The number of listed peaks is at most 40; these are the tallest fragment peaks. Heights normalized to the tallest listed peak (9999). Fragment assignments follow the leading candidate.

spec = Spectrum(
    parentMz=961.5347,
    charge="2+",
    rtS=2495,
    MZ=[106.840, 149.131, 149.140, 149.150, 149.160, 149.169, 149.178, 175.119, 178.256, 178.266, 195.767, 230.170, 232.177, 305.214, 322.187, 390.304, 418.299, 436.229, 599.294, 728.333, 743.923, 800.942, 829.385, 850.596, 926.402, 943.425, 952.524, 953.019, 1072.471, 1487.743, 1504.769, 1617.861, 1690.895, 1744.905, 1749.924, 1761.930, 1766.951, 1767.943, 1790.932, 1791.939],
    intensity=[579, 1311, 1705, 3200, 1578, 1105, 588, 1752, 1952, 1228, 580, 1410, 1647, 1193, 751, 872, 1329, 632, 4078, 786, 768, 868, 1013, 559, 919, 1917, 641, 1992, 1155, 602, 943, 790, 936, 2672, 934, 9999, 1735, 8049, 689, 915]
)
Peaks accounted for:
175.119 y(1)
305.214 whole tag
322.187 y(2)
390.304 a(1)
418.299 b(1)
436.229 y(3)
599.294 y(4)
728.333 y(5)
743.923 b(7)(2+)
800.942 b(8)(2+)
829.385 y(6)
850.596 b(2)
926.402 y(7)-NH3
943.425 y(7)
952.524 prec-H2O(2+)
953.019 prec-NH3(2+)
1072.471 y(8)
1487.743 y(9)-NH3
1504.769 y(9)
First choice: (tmtpro)-LK(tmtpro)ENTEYNFR
Conf.: 99%
Modified residues: a TMTpro tag on the N-terminus and a TMTpro tag on K2; Elemental formula: C74[13C]14H138N18[15N]4O25; Error: -0.3 ppm; Explained intensity: 34%; From protein: Titin (Ttn, A2ASS6); Position in protein: 26857-26866; Species: Mus musculus; Precursor neutral mass: 1921.055 Da; Residues the ladder does not order: none

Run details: This sample is of Mus musculus origin. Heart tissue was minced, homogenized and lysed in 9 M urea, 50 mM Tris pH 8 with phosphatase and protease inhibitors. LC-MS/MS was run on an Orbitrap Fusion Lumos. The sample: material: heart. Proteins were proteolysed with trypsin. Peptides were fragmented with HCD and the spectra were recorded on Orbitrap Fusion Lumos.